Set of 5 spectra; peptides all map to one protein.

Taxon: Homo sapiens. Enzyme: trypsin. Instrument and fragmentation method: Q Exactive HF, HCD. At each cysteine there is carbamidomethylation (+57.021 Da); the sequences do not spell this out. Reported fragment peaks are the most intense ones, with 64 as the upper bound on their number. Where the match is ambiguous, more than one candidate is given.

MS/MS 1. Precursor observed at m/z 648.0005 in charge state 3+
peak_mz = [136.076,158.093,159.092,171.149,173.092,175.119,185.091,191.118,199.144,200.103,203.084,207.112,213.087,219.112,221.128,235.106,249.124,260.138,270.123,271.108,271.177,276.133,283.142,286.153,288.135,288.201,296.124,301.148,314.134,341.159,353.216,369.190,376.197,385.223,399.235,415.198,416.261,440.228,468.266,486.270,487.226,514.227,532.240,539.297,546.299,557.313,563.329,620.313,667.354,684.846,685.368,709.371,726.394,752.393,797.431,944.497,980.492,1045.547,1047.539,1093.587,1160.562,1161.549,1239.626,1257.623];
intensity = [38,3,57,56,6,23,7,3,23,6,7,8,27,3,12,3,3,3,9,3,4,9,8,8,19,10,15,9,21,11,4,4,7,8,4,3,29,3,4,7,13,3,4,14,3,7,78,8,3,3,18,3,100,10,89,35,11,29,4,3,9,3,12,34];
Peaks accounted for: 175.119 [y1+] | 288.201 [y2+] | 416.261 [y3+] | 563.329 [y4+] | 726.394 [y5+] | 797.431 [y6+] | 944.497 [y7+] | 1045.547 [y8+] | 1160.562 [y9+] | 1257.623 [y10+] | 199.144 [b2+] | 385.223 [b3+] | 486.270 [b4+] | 557.313 [b5+] | 685.368 [b6+] | 158.093 [y1-NH3+] | 271.177 [y2-NH3+] | 399.235 [y3-NH3+] | 546.299 [y4-NH3+] | 709.371 [y5-NH3+] | 620.313 [y10-H2O++] | 539.297 [b5-H2O+] | 667.354 [b6-H2O+] | 171.149 [a2+] | 173.092 [internal TA] | 185.091 [internal PD-CO] | 191.118 [internal FA-CO] | 200.103 [internal AQ] | 207.112 [internal AY-CO] | 213.087 [internal PD] | 219.112 [internal FA] | 221.128 [internal TF-CO] | 235.106 [internal AY] | 249.124 [internal TF] | 260.138 [internal WT-CO] | 270.123 [internal WT-H2O] | 276.133 [internal FQ] | 283.142 [internal TAQ-H2O] | 286.153 [internal VW] | 288.135 [internal WT] | 296.124 [internal PDT-H2O] | 301.148 [internal TAQ] | 314.134 [internal PDT] | 487.226 [internal WTAQ] | 532.240 [internal PDTFA] | 136.076 [immonium Y] | 159.092 [immonium W]
Plausible peptides: {"VVWTAQPDTFAYFQLR": "confident"}

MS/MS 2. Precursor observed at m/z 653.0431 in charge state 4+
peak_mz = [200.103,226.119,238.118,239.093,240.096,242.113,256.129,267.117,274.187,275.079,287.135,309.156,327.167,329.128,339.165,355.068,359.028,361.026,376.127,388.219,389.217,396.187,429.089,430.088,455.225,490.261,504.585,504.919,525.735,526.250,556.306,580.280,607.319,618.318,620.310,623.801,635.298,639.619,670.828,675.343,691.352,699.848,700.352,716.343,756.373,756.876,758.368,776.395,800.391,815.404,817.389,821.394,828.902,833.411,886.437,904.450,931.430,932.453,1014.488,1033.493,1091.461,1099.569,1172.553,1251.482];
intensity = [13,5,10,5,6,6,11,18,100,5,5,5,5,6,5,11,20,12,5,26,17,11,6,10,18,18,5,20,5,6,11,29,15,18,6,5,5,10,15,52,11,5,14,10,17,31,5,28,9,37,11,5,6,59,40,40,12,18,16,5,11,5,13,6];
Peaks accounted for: 274.187 [y2+] | 389.217 [y3+] | 490.261 [y4+] | 618.318 [y5+] | 675.343 [y6+] | 776.395 [y7+] | 833.411 [y8+] | 904.450 [y9+] | 556.306 [b5+] | 716.343 [b6+] | 817.389 [b7+] | 931.430 [b9+] | 1091.461 [b10+] | 1251.482 [b11+] | 758.368 [y7-H2O+] | 815.404 [y8-H2O+] | 886.437 [y9-H2O+] | 1014.488 [y10-H2O+] | 1172.553 [y12-H2O+] | 670.828 [y14-H2O++] | 200.103 [internal AQ] | 238.118 [internal PAS-H2O] | 256.129 [internal PAS] | 275.079 [internal GGC] | 287.135 [internal SAQ] | 327.167 [internal PASA] | 329.128 [internal CPA] | 376.127 [internal CTGG] | 455.225 [internal PASAQ]
Plausible peptides: {"GLKEQCTGGCCPASAQAGTGQTDVR": "confident"}

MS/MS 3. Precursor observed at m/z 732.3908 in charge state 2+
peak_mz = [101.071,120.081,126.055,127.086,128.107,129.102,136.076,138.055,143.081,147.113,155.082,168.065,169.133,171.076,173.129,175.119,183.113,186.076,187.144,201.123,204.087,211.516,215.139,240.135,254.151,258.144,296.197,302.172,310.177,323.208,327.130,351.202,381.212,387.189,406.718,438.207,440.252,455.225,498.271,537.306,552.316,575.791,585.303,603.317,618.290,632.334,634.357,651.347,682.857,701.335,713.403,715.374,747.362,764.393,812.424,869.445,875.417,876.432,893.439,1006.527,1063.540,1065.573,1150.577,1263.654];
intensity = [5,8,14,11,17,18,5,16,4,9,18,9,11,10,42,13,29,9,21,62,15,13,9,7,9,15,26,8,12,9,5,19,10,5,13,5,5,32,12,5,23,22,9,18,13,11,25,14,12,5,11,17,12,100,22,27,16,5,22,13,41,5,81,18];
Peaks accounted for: 147.113 [y1+] | 310.177 [y2+] | 552.316 [y4+] | 764.393 [y6+] | 893.439 [y7+] | 1006.527 [y8+] | 1063.540 [y9+] | 1150.577 [y10+] | 575.791 [y10++] | 1263.654 [y11+] | 632.334 [y11++] | 682.857 [y12++] | 201.123 [b2+] | 129.102 [y1-H2O+] | 747.362 [y6-NH3+] | 875.417 [y7-H2O+] | 183.113 [b2-H2O+] | 296.197 [b3-H2O+] | 440.252 [b5-H2O+] | 173.129 [a2+] | 187.144 [internal TI-CO] | 215.139 [internal TI] | 240.135 [internal ISG-H2O] | 258.144 [internal ISG] | 302.172 [internal TIS] | 327.130 [internal PDN] | 387.189 [internal SGLE] | 455.225 [internal PDNK] | 618.290 [internal PDNKY] | 136.076 [immonium Y]
Plausible peptides: {"VTISGLEPDNKYK": "confident"}

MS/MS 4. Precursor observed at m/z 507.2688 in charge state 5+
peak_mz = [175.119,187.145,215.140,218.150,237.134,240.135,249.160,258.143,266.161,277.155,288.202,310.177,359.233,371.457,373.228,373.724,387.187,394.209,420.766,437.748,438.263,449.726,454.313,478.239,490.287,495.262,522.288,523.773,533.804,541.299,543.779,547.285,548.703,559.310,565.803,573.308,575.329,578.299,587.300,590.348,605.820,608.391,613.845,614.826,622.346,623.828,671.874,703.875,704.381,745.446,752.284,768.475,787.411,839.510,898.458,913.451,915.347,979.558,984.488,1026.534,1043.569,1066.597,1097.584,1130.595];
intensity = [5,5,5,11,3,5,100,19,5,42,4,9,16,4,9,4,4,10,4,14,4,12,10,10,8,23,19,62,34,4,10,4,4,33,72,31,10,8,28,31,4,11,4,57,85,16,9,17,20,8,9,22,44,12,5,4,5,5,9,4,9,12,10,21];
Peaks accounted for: 310.177 [y2+] | 575.329 [y4+] | 787.411 [y6+] | 394.209 [y6++] | 543.779 [y9++] | 587.300 [y10++] | 454.313 [b4+] | 608.391 [b6+] | 745.446 [b7+] | 373.228 [b7++] | 437.748 [b8++] | 495.262 [b9++] | 523.773 [b10++] | 573.308 [b11++] | 623.828 [b12++] | 449.726 [y7-H2O++] | 578.299 [y10-H2O++] | 614.826 [b12-H2O++] | 240.135 [internal GVT-H2O] | 258.143 [internal GVT] | 387.187 [internal SGLE] | 478.239 [internal PDHK]
Plausible peptides: {"VVRVPGHEDGVTISGLEPDHKYK": "confident"}
Probable second peptide in the scan: IYISGM[+15.9949]APRPSLAK, charge 3, m/z 507.28; its peaks: 218.150 [y2+] | 277.155 [b2+] | 768.475 [y7+] | 839.510 [y8+] | 1043.569 [y10+] | 1130.595 [y11+]

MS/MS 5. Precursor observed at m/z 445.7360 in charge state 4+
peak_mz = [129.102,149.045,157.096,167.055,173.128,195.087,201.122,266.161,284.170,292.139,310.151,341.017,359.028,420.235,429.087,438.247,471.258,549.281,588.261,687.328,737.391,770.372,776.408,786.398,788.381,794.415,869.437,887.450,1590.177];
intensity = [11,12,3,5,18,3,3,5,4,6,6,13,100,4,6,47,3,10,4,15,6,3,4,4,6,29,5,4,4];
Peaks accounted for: 284.170 [y2+] | 438.247 [y4+] | 737.391 [y7+] | 794.415 [y8+] | 157.096 [b2+] | 471.258 [b5+] | 687.328 [b7+] | 786.398 [b8+] | 887.450 [b9+] | 266.161 [y2-H2O+] | 420.235 [y4-H2O+] | 549.281 [y5-H2O+] | 776.408 [y8-H2O+] | 869.437 [b9-H2O+] | 129.102 [a2+] | 173.128 [internal VT-CO] | 195.087 [internal GH] | 201.122 [internal VT] | 292.139 [internal PGH]
Plausible peptides: {"VGGKESEVTVGGLEPGHK": "confident"}

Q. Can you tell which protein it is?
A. Tenascin-X (TNXB, P22105).